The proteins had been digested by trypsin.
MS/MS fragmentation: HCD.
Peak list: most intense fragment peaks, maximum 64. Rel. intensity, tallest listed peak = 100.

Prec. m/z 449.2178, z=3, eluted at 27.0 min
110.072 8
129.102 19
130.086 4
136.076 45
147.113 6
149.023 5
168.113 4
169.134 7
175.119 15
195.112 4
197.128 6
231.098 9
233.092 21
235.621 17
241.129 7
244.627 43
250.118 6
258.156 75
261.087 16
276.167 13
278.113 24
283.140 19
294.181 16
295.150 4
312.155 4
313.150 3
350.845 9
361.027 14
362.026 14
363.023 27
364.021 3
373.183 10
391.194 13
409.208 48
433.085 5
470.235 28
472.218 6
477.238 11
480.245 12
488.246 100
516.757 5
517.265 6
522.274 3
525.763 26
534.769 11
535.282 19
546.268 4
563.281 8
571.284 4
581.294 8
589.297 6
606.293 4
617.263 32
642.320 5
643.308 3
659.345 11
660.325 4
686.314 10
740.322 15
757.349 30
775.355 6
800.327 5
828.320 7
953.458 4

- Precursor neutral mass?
  From (m/z − 1.00728) × 3 we get 1344.632 Da.

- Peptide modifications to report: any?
  No modification to report.

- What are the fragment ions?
  y4+ at 488.246 | y2-H2O+ at 258.156 | int. PPVD at 409.208 | imm Y at 136.076 | y4++ at 244.627 | b7+ at 757.349 | y4-H2O+ at 470.235 | y10-H2O++ at 525.763 | b2+ at 278.113 | y4-H2O++ at 235.621 | b2-NH3+ at 261.087 | int. PPV at 294.181 | y1+ at 175.119 | b7-NH3+ at 740.322 | y2+ at 276.167 | y3+ at 391.194 | int. PPVDA at 480.245 | y9-H2O++ at 477.238 | y10++ at 534.769 | y3-H2O+ at 373.183 | b6+ at 686.314 | int. PPVDAT at 581.294 | int. PV-CO at 169.134 | a2+ at 250.118 | int. PV at 197.128 | b4+ at 472.218 | y7+ at 775.355 | y5+ at 589.297 | y6-H2O+ at 642.320 | b5+ at 571.284 | y6+ at 660.325 | int. PP at 195.112 | int. PVD at 312.155 | y5++ at 295.150 | y6-NH3+ at 643.308

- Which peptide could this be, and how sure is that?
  {"YNPPVDATPDTR": "99%"}

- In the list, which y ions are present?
  y1, y2, y3, y4, y5, y6, y7 and y10.

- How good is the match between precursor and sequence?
  Taking 449.2176 as the calculated m/z, the error equals +0.4 ppm.